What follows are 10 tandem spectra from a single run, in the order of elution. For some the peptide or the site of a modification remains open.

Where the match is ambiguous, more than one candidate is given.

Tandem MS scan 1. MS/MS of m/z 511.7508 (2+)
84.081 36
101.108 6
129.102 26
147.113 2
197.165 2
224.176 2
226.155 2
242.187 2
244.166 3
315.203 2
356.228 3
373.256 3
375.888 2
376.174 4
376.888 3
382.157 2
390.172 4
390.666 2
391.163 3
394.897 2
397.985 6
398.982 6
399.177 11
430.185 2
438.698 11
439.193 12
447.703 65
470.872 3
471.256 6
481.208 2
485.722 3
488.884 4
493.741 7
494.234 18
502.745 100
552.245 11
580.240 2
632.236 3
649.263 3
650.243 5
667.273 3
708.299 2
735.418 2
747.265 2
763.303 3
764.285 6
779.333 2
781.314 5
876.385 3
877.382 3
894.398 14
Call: none found
Measured neutral mass: 1021.487 Da

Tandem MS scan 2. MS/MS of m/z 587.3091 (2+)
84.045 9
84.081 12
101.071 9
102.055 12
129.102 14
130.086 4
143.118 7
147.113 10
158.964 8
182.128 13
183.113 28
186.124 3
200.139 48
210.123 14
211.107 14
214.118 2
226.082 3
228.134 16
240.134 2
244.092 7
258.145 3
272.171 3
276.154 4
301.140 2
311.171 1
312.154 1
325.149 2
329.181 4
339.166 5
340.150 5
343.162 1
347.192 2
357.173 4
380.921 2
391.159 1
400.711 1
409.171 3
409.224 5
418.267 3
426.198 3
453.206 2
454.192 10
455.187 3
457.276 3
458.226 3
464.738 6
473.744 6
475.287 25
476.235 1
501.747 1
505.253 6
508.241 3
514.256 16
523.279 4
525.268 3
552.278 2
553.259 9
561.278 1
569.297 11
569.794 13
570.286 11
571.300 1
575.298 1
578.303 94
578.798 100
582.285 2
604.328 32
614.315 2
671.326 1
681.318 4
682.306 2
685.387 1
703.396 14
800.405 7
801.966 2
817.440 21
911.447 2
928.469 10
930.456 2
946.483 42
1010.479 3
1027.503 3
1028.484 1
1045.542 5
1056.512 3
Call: QVENVEGK[+14.0157]EK, very likely, 90%
Mass error: -0.1 ppm
Measured neutral mass: 1172.604 Da
Order not shown by the fragments: none
Explained peaks: 84.045 is imm. E-H2O, 84.081 is imm. K-NH3, 101.071 is a1, 102.055 is imm. E, 129.102 is y1-H2O, 130.086 is y1-NH3, 147.113 is y1, 186.124 is internal NV-CO, 200.139 is a2, 210.123 is b2-H2O, 211.107 is b2-NH3, 214.118 is internal NV, 226.082 is internal EN-H2O, 228.134 is b2, 244.092 is internal EN, 258.145 is y2-H2O, 276.154 is y2, 325.149 is internal VEN-H2O, 329.181 is a3, 339.166 is b3-H2O, 340.150 is b3-NH3, 343.162 is internal VEN, 357.173 is b3, 400.711 is y7-NH3(2+), 409.224 is y7(2+), 418.267 is y3, 453.206 is b4-H2O, 454.192 is b4-NH3, 457.276 is y4-H2O, 458.226 is internal EGK[+14.0157]E, 464.738 is y8-H2O(2+), 473.744 is y8(2+), 475.287 is y4, 505.253 is b9-H2O(2+), 514.256 is b9(2+), 523.279 is y9(2+), 552.278 is b5-H2O, 553.259 is b5-NH3, 570.286 is b5, 578.303 is precursor-H2O(2+), 578.798 is precursor-NH3(2+), 604.328 is y5, 681.318 is b6-H2O, 682.306 is b6-NH3, 685.387 is y6-H2O, 703.396 is y6, 817.440 is y7, 928.469 is y8-H2O, 946.483 is y8, 1010.479 is b9-NH3, 1027.503 is b9, 1045.542 is y9

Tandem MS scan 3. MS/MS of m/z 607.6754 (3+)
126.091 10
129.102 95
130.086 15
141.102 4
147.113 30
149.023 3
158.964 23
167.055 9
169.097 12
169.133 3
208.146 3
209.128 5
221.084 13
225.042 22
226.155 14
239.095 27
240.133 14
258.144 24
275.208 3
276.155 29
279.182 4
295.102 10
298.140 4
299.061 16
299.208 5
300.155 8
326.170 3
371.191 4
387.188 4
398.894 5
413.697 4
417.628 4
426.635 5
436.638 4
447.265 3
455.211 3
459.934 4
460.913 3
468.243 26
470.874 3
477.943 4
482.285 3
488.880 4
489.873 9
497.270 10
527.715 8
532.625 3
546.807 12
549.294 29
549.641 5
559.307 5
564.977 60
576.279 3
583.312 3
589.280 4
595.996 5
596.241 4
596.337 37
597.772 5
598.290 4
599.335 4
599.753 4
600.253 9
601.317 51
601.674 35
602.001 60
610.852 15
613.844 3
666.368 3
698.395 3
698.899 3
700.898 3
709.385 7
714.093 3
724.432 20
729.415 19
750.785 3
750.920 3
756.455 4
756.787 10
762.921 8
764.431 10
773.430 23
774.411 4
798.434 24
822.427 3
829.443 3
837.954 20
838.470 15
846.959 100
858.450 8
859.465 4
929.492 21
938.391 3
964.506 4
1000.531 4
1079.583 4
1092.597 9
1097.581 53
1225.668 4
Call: KPAEK[+42.0106]KPAAEKPVEEK, very likely, 85%
Mass error: +0.0 ppm
Measured neutral mass: 1820.004 Da
Order not shown by the fragments: P12-E14
Explained peaks: 126.091 is imm. K(ac)-NH3, 129.102 is y1-H2O, 130.086 is y1-NH3, 141.102 is internal PA-CO, 147.113 is y1, 169.097 is internal PA, 208.146 is b2-H2O, 209.128 is b2-NH3, 226.155 is b2, 240.133 is internal PAA, 258.144 is y2-H2O, 276.155 is y2, 279.182 is b3-H2O, 298.140 is internal PAE, 299.208 is internal K[+42.0106]K, 300.155 is internal EK[+42.0106], 326.170 is internal PVE, 371.191 is internal AEK[+42.0106], 387.188 is y3-H2O, 455.211 is internal PVEE, 468.243 is internal PAEK[+42.0106], 482.285 is b9(2+), 497.270 is internal PAAEK, 532.625 is y14(3+), 546.807 is b10(2+), 549.294 is y10(2+), 564.977 is y15(3+), 583.312 is y5-H2O, 596.337 is b5, 601.317 is y5, 601.674 is precursor-H2O(3+), 602.001 is precursor-NH3(3+), 610.852 is b11(2+), 698.395 is y12(2+), 698.899 is y12(2+) iso1, 724.432 is b6, 729.415 is y6, 762.921 is y13(2+), 764.431 is b14-H2O(2+), 773.430 is b14(2+), 798.434 is y14(2+), 829.443 is b15-NH3(2+), 837.954 is b15(2+), 846.959 is y15(2+), 858.450 is y7, 929.492 is y8, 1000.531 is y9, 1092.597 is b10, 1097.581 is y10, 1225.668 is y11

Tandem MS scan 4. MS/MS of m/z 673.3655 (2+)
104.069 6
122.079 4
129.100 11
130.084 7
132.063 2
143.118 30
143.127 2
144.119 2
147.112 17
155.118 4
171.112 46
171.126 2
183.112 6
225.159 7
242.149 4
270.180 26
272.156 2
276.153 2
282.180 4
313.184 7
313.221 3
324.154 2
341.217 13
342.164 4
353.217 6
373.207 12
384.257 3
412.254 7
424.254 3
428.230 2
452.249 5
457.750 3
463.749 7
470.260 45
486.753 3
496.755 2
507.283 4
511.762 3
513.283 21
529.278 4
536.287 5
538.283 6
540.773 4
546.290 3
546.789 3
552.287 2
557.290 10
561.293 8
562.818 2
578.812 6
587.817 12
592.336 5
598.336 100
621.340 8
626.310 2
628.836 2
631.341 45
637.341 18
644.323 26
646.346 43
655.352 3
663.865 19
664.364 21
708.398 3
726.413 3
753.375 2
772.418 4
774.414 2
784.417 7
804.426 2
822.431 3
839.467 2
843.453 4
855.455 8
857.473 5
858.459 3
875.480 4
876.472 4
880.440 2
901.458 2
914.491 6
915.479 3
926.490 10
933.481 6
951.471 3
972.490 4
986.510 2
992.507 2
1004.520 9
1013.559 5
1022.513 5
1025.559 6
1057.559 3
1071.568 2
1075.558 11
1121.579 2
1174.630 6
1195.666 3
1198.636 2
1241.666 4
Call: not identified
Measured neutral mass: 1344.716 Da

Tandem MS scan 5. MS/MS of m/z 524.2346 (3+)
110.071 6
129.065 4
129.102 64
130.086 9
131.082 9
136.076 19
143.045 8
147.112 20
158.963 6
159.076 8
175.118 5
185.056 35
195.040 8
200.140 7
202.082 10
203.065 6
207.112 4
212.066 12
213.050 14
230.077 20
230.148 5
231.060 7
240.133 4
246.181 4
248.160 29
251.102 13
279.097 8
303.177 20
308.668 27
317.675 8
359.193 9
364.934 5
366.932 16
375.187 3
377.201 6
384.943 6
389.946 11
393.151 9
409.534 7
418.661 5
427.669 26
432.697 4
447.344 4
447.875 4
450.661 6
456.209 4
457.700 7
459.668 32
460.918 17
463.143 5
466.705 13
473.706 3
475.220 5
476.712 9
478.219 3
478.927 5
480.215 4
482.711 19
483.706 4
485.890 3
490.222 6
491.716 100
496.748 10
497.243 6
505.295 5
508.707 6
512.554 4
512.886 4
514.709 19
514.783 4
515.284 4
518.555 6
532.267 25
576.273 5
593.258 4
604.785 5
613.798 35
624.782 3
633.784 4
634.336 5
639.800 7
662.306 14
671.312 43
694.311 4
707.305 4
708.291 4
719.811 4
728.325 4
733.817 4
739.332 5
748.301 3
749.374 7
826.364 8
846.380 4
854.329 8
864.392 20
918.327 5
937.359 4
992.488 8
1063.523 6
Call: DNN[+0.9840]YAKDDEKETK, near certain, 99%
Mass error: +1.6 ppm
Measured neutral mass: 1569.682 Da
Order not shown by the fragments: none
Explained peaks: 129.102 is y1-H2O, 130.086 is y1-NH3, 136.076 is imm. Y, 147.112 is y1, 202.082 is a2, 212.066 is b2-H2O, 213.050 is b2-NH3, 230.077 is b2, 230.148 is y2-H2O, 248.160 is y2, 308.668 is y5-H2O(2+), 317.675 is y5(2+), 359.193 is y3-H2O, 375.187 is y6(2+), 377.201 is y3, 409.534 is y10(3+), 432.697 is y7(2+), 447.875 is y11(3+), 485.890 is y12(3+), 496.748 is y8(2+), 505.295 is y4, 518.555 is precursor-NH3(3+), 532.267 is y9(2+), 604.785 is y10-H2O(2+), 613.798 is y10(2+), 634.336 is y5, 662.306 is y11-H2O(2+), 671.312 is y11(2+), 707.305 is b6, 719.811 is y12-NH3(2+), 728.325 is y12(2+), 749.374 is y6, 846.380 is y7-H2O, 864.392 is y7, 937.359 is b8, 992.488 is y8, 1063.523 is y9

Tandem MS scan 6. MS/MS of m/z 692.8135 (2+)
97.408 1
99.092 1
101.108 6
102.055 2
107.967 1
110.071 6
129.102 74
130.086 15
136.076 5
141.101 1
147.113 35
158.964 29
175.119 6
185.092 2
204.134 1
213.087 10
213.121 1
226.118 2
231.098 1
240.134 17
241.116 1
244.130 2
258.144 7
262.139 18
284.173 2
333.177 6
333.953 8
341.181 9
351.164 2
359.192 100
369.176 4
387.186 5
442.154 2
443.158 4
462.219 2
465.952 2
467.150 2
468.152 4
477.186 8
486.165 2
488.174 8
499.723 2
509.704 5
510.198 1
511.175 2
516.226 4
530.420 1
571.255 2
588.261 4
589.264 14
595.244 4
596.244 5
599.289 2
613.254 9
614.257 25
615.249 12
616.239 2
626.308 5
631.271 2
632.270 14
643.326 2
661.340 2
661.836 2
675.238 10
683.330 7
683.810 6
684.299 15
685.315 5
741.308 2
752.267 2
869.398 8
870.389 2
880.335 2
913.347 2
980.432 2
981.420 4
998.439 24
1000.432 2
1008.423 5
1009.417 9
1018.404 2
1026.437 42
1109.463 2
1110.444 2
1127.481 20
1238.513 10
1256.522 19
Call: KEEENEN[-17.0265]GIPDK, toss-up, 60% / KEEEN[-17.0265]ENGIPDK, long shot, 15%
Measured neutral mass: 1383.612 Da
Explained peaks, taking the likeliest candidate: 101.108 is a1, 102.055 is imm. E, 129.102 is y1-H2O, 130.086 is y1-NH3, 147.113 is y1, 185.092 is internal PD-CO, 213.087 is internal PD, 240.134 is b2-H2O, 241.116 is b2-NH3, 244.130 is y2-H2O, 258.144 is b2, 262.139 is y2, 341.181 is y3-H2O, 359.192 is y3, 369.176 is b3-H2O, 387.186 is b3, 499.723 is y9(2+), 516.226 is b4, 626.308 is y6, 683.810 is precursor-H2O(2+), 684.299 is precursor-NH3(2+), 741.308 is b6-H2O, 869.398 is y8, 913.347 is b8, 980.432 is y9-H2O, 981.420 is y9-NH3, 998.439 is y9, 1008.423 is b9-H2O, 1026.437 is b9, 1109.463 is y10-H2O, 1127.481 is y10, 1238.513 is b11, 1256.522 is y11

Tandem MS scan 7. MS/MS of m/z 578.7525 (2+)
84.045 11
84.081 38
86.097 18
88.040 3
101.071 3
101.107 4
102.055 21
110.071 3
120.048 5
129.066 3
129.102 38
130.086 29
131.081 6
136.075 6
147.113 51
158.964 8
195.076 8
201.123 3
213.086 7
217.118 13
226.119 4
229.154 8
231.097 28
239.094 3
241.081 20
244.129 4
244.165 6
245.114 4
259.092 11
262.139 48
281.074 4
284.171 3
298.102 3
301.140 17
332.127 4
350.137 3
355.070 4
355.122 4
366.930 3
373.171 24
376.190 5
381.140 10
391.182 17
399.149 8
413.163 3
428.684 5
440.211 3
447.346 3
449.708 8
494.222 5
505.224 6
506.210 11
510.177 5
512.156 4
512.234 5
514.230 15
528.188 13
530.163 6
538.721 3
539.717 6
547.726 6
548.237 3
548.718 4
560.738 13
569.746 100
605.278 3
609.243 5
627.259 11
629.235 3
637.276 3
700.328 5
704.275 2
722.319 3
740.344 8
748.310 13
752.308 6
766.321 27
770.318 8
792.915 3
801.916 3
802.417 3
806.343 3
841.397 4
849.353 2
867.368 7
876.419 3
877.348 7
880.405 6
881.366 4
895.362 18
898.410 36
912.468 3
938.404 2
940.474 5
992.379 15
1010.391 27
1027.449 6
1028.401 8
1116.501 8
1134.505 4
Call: EEGTLVDEDK and a sodium ion in place of a proton (+21.982 Da), position not fixed by the fragments, very likely, 90%
Measured neutral mass: 1155.490 Da
Explained peaks: 84.045 is imm. E-H2O, 84.081 is imm. K-NH3, 86.097 is imm. L/I, 88.040 is imm. D, 101.107 is imm. K, 102.055 is a1, 129.102 is y1-H2O, 130.086 is y1-NH3, 147.113 is y1, 231.097 is a2, 241.081 is b2-H2O, 244.129 is y2-H2O, 245.114 is y2-NH3, 259.092 is b2, 262.139 is y2, 298.102 is b3-H2O, 373.171 is y3-H2O, 391.182 is y3, 399.149 is b4-H2O, 449.708 is y8(2+), 505.224 is y9-H2O(2+), 510.177 is y4-H2O, 512.234 is b5-H2O, 514.230 is y9(2+), 528.188 is y4, 569.746 is precursor-H2O(2+), 609.243 is y5-H2O, 627.259 is y5, 740.344 is y6, 748.310 is b7-H2O, 766.321 is b7, 841.397 is y7, 867.368 is a8, 877.348 is b8-H2O, 880.405 is y8-H2O, 895.362 is b8, 898.410 is y8, 992.379 is b9-H2O, 1010.391 is b9, 1027.449 is y9

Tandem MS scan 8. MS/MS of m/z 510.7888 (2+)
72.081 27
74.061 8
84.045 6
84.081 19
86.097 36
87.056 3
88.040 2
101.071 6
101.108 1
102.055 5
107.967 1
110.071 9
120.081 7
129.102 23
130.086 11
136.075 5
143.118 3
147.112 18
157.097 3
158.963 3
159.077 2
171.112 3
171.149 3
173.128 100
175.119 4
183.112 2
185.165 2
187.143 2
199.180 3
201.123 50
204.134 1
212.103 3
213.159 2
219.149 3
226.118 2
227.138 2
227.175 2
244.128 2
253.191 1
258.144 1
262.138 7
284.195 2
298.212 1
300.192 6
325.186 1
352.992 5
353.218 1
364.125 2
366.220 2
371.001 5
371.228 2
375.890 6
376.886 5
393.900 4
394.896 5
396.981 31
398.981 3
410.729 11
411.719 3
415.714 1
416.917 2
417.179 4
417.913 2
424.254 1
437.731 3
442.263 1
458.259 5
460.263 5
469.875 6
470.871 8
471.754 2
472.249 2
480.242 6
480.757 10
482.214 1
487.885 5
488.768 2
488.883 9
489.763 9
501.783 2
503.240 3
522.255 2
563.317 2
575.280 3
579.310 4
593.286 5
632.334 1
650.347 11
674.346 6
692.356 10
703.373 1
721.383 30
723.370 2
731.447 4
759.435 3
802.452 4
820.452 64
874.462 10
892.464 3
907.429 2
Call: not identified
Measured neutral mass: 1019.563 Da

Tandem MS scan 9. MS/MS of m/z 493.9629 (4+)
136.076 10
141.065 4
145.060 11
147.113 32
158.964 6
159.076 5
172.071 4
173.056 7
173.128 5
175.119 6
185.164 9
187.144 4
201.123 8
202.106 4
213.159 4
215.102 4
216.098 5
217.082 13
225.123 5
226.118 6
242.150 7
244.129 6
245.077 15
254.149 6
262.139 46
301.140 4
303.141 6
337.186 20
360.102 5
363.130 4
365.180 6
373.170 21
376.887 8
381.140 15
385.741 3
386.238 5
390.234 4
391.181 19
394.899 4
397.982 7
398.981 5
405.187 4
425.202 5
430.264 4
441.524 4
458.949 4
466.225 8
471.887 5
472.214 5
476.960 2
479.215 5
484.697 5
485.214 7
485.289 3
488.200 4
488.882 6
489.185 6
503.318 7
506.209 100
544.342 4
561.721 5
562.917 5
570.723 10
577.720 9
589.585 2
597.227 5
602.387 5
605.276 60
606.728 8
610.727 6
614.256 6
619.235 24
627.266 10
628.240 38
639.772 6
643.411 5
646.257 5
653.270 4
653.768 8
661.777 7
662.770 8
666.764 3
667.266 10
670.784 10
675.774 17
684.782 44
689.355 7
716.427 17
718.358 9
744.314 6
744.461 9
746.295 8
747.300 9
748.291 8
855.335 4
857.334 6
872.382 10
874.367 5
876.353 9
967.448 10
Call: DGNTGDIKEEGTLVDEDK plus a calcium ion in place of two protons (+37.947 Da), site not determined, very likely, 90%
Measured neutral mass: 1971.822 Da
Explained peaks: 141.065 is internal TG-H2O, 145.060 is a2, 147.113 is y1, 159.076 is internal TG, 172.071 is internal GN, 173.056 is b2, 185.164 is internal LV-CO, 213.159 is internal LV, 215.102 is internal VD, 216.098 is internal NT, 217.082 is internal DE-CO, 244.129 is y2-H2O, 245.077 is internal DE, 262.139 is y2, 303.141 is y5(2+), 360.102 is internal DED, 373.170 is y3-H2O, 391.181 is y3, 488.200 is y4-H2O, 489.185 is y4-NH3, 506.209 is y4, 562.917 is y15(3+), 577.720 is b11(2+), 605.276 is y5, 619.235 is b12-H2O(2+), 628.240 is b12(2+), 675.774 is b13-H2O(2+), 684.782 is b13(2+), 718.358 is y6

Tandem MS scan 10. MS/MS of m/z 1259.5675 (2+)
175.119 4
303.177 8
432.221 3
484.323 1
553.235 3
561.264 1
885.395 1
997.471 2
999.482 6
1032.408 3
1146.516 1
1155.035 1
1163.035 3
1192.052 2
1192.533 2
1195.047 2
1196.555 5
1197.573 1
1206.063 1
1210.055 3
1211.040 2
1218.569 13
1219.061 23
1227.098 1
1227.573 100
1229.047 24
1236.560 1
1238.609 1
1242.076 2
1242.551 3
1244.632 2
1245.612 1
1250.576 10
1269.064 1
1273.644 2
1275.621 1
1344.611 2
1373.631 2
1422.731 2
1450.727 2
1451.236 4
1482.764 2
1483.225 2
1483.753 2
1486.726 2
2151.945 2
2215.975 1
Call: EQQNAFYEILNM[+15.9949]PNLNEEQR and a sodium ion in place of a proton (+21.982 Da), position not fixed by the fragments, toss-up, 40%
Measured neutral mass: 2517.120 Da
Explained peaks: 175.119 is y1, 303.177 is y2, 432.221 is y3, 553.235 is b5-H2O, 561.264 is y4, 885.395 is y7-NH3, 999.482 is y8, 1032.408 is b8, 1146.516 is y9, 1195.047 is y19(2+), 1227.573 is precursor-CH4SO(2+), 1242.551 is y10-H2O, 1250.576 is precursor-H2O(2+), 1373.631 is y11, 1422.731 is y12-CH4SO, 1486.726 is y12, 2151.945 is b18-CH4SO, 2215.975 is b18

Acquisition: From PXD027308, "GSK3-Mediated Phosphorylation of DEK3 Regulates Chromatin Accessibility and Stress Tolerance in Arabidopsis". Organism of origin: Arabidopsis thaliana. Digest: trypsin. Precursors were fragmented using HCD; instrument: Q Exactive.